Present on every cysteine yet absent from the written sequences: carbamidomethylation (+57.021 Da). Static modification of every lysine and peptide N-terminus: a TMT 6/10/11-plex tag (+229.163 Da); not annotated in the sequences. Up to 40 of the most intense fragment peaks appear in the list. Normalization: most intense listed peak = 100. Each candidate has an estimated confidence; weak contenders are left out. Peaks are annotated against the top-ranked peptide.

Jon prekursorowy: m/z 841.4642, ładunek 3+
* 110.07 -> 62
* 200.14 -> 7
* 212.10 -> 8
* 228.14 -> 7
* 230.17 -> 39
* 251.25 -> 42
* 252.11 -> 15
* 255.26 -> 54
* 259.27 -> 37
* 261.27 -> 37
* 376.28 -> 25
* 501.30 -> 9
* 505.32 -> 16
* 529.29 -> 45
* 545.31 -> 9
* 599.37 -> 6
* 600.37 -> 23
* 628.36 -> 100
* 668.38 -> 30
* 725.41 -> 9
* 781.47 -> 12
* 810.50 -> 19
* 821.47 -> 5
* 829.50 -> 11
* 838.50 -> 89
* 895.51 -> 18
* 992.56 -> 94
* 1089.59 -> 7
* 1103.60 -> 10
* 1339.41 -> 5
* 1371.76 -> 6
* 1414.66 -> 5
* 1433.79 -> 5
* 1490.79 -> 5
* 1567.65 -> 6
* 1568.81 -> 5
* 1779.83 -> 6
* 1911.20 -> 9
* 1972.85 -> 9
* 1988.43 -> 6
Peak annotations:
* 376.28 = y1+
* 505.32 = y2+
* 668.38 = y3+
* 781.47 = y4+
* 895.51 = y5+
* 992.56 = y6+
* 1433.79 = y10+
* 529.29 = b3+
* 628.36 = b4+
* 725.41 = b5+
* 838.50 = b6+
* 545.31 = b8++
* 1103.60 = y7-NH3+
* 821.47 = b6-NH3+
* 501.30 = a3+
* 600.37 = a4+
* 810.50 = a6+
* 200.14 = internal NL-CO
* 212.10 = internal PN
* 228.14 = internal NL
* 252.11 = internal HN
* 110.07 = Imm-H
* 230.17 = tag ion
First choice: ANNVPIHNLEAQPNLYEK (99%)
PTMs: only the fixed ones
Calculated mass: 2521.3695 Da
Error: +0.5 ppm
Cleavages seen: 11 of 17
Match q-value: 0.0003
Precursor neutral mass: 2521.371 Da
Residues the ladder does not order: A1-N3, H7-N8, L9-Q12

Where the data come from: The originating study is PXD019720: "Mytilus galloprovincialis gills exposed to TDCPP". Source organism: Mytilus galloprovincialis. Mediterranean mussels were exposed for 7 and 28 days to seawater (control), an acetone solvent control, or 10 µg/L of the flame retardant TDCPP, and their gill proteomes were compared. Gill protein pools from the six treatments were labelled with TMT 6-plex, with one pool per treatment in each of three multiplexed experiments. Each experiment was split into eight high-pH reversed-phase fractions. Experimental condition: run type: fraction series; material: gills; mixed conditions: control, solvent control (acetone) and TDCPP 10 µg/L at 7 and 28 days; extract: high pH reversed-phase peptide fraction; fraction: fraction 5. The peptides come from proteins digested with trypsin. Instrument used: LTQ Orbitrap Elite.